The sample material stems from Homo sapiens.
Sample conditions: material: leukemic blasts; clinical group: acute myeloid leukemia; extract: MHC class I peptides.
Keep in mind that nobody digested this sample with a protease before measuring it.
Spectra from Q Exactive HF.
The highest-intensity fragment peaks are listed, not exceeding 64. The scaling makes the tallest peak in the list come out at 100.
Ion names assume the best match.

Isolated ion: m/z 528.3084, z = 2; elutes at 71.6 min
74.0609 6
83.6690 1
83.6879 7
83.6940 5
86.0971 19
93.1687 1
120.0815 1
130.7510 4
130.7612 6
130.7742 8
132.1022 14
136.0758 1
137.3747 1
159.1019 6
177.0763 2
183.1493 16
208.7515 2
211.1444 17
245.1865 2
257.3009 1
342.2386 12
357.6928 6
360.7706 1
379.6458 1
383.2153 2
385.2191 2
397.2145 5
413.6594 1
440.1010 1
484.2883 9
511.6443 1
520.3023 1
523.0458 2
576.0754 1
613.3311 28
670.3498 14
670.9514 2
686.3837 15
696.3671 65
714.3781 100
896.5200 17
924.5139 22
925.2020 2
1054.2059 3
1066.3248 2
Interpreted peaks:
132.1022	y1 +L
245.1865	y2 +L
342.2386	y3 +P
385.2191	b3 +REV
484.2883	b4 +V
613.3311	b5 +E
714.3781	b6 +T
357.6928	b6++
924.5139	b8 +PL
696.3671	b6-H2O
397.2145	b7-H2O++
686.3837	a6
896.5200	a8
183.1493	internal PL-CO
211.1444	internal PL
74.0609	Imm-T
86.0971	Imm-L/I
Best hit: REVVETPLL - fairly confident, 90%; alternatively VERDLTPLI - doubtful, 10%
The evidence is split between these peptides.
Chemical formula: C47H82N12O15
Monoisotopic mass: 1054.6023 Da
Bonds covered: 6 of 8
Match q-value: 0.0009
Protein match: 26S proteasome regulatory subunit 7 (PSMC2, P35998)
Residues: 188-196
Protein's organism: Homo sapiens
Residues whose order the peaks leave open: R1-V3